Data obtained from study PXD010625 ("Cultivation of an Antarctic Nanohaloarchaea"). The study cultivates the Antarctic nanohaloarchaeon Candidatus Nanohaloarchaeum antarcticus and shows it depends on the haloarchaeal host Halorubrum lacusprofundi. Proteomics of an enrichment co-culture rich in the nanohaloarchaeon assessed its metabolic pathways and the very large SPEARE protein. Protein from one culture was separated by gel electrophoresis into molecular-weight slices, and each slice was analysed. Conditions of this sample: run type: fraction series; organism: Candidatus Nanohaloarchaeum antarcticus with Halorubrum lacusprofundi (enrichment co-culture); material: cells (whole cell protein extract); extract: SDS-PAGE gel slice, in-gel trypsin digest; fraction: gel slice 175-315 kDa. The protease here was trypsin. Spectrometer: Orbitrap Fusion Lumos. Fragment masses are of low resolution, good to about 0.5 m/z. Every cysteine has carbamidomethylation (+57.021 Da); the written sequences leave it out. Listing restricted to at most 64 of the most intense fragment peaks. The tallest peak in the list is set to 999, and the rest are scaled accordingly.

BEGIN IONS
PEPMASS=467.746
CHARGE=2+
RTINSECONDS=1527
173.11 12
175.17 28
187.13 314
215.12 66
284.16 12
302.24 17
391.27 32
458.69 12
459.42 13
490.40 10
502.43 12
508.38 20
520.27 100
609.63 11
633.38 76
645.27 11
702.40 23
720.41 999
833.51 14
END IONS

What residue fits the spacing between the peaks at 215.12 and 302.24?
The gap equals 87.12 and corresponds to serine (S), which has a residue mass of 87.03.

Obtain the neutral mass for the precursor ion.
The neutral mass is 933.477 Da, from (m/z − 1.00728) × 2.

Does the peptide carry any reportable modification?
Modifications to report: none.

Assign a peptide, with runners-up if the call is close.
TISIETDR, 0.99

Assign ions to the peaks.
y_1 = 175.17 | a_2 = 187.13 | b_2 = 215.12 | b_3 = 302.24 | y_3 = 391.27 | y_4 = 520.27 | y_5 = 633.38 | y_6-H2O = 702.40 | y_6 = 720.41